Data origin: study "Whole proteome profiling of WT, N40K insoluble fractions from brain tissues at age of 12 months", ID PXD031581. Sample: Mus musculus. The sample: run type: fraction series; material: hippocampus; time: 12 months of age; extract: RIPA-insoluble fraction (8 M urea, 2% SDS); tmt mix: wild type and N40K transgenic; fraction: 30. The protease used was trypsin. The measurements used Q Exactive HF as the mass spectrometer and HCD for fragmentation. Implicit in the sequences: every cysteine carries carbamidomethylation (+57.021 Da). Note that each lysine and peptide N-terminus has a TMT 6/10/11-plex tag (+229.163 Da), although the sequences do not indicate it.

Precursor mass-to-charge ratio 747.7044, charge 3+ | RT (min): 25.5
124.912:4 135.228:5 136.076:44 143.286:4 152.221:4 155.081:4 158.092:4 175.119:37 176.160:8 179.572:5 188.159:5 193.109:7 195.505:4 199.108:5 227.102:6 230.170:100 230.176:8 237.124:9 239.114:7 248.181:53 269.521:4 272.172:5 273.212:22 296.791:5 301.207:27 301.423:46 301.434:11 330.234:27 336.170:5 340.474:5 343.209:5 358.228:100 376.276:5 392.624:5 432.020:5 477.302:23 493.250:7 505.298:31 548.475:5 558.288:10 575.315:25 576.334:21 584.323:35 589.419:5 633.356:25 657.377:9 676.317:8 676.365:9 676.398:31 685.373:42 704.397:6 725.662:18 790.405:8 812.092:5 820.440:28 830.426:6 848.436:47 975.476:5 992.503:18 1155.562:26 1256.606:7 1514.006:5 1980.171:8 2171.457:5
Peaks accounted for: 136.08 immonium Y; 158.09 y1-NH3; 175.12 y1; 199.11 int. TP; 227.10 int. PE; 230.17 intact tag; 239.11 int. HT; 330.23 a1; 358.23 b1; 493.25 b6^2; 558.29 y5-NH3; 575.32 y5; 584.32 b3; 657.38 a4; 676.37 y6; 685.37 b4; 790.41 y7; 820.44 a5; 830.43 b5-H2O; 848.44 b5; 975.48 y9-NH3; 992.50 y9; 1155.56 y10; 1256.61 y11
Possible identities: {"QPETYHTYTTNTPTTTR": 0.99}
PTMs: only the fixed ones; Calculated monoisotopic mass: 2240.0912 Da; Explained intensity: 57%; Observed mass: 2240.091 Da; Order taken from the database: P2-E3, P13-T16